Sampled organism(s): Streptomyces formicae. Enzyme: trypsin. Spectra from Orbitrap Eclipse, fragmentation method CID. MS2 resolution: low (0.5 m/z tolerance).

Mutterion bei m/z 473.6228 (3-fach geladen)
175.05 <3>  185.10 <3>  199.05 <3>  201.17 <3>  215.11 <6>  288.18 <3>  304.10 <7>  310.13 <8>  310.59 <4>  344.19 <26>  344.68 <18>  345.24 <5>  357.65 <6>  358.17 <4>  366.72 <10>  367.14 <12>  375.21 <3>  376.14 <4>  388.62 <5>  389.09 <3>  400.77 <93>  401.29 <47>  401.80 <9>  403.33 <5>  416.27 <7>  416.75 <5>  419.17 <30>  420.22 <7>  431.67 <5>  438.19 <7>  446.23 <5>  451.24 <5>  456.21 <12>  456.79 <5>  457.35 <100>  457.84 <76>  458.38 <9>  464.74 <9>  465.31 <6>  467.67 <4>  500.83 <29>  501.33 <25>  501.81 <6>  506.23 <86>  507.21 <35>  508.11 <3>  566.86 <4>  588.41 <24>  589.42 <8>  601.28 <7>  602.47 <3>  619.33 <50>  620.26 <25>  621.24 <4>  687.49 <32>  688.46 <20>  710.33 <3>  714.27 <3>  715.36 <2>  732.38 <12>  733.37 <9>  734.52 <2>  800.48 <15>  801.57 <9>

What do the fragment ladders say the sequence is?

The precursor appears at m/z 473.6228 with charge 3+; its neutral mass is 1417.847 Da.

From a start of water plus a proton (19.018), the y ions read from the C-terminal end:
y1 175.05: +156.03 = R
y2 304.10: +129.05 = E
y3 419.17: +115.07 = D
y4 506.23: +87.06 = S
y5 619.33: +113.10 = L/I
y6 732.38: +113.05 = L/I
MH+ - last y ion: 686.47 = an unresolved gap

b ions read from the N-terminal end; the starting point is a proton (1.007):
b 588.41: +587.40 = a gap (could be P + W, after taking off the terminal +304.21, in either order)
b 687.49: +99.08 = V
b 800.48: +112.99 = L/I

Combined: [587.40]VLLSDER. These steps give only the mass of each gap. L stands for leucine or isoleucine, which have the same mass.

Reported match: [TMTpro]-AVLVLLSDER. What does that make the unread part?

[TMTpro]-AVL weighs 587.397, for the gap of 587.40.
Whole peptide: calculated 1417.847 Da, measured 1417.847.

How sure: 0.90
Other contenders: [TMTpro]-AVLVILSDER (prob. 0.05)
Annotation (top candidate): {"175.05": "y1", "304.10": "y2", "310.13": "y5²⁺", "367.14": "y6²⁺", "400.77": "b5²⁺", "416.27": "y7²⁺", "419.17": "y3", "420.22": "y3 isotope", "457.35": "b6²⁺ or b2-H2O", "500.83": "b7²⁺", "506.23": "y4", "507.21": "y4 isotope", "588.41": "b3", "589.42": "b3 isotope", "619.33": "y5", "620.26": "y5 isotope", "687.49": "b4", "732.38": "y6", "800.48": "b5", "801.57": "b5 isotope"}